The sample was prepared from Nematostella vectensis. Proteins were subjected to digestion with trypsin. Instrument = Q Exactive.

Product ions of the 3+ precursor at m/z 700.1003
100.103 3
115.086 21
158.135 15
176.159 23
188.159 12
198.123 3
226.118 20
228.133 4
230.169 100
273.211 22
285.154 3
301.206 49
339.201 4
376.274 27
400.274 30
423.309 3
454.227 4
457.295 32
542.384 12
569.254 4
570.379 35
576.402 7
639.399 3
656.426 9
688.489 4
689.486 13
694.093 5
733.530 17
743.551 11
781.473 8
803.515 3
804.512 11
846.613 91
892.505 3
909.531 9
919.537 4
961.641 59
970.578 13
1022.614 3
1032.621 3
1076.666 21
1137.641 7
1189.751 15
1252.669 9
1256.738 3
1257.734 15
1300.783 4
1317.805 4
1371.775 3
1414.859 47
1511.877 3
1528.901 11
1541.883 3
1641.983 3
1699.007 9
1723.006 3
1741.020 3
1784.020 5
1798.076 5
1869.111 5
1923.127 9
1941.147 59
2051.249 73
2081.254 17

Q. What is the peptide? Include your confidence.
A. [+229.1629]-AVGLNPQIDDIK[+229.1629]K[+229.1629] [99%]

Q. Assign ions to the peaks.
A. tag ion (230.169), y3 (846.613), y4 (961.641), b1 (301.206), y8 (1414.859), b4 (570.379), b3 (457.295), b2 (400.274), y1 (376.274), a1 (273.211), y5 (1076.666), int. PQ (226.118), y2 (733.530), y6 (1189.751), a4 (542.384), y9 (1528.901), b10 (1252.669), b7 (909.531), y11 (1699.007), b6 (781.473), b9 (1137.641), y12 (1798.076), parent-H2O^3 (694.093), int. PQIDD (569.254), int. PQI (339.201), int. PQID (454.227), y7 (1317.805), y7-NH3 (1300.783), int. LN (228.133), b7-NH3 (892.505), int. PQ-CO (198.123), y9-NH3 (1511.877), int. GLN (285.154), b12 (1723.006), b8 (1022.614), y10 (1641.983)

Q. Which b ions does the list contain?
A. b1, b2, b3, b4, b6, b7, b8, b9, b10 and b12.

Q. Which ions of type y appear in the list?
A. y1, y2, y3, y4, y5, y6, y7, y8, y9, y10, y11 and y12.

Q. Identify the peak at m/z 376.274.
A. m/z 376.274 corresponds to y1, i.e. the last residue (K), charge 1+.

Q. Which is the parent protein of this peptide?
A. EF-hand domain-containing protein (NEMVEDRAFT_v1g160631, A7RMQ1), residues 38 to 50.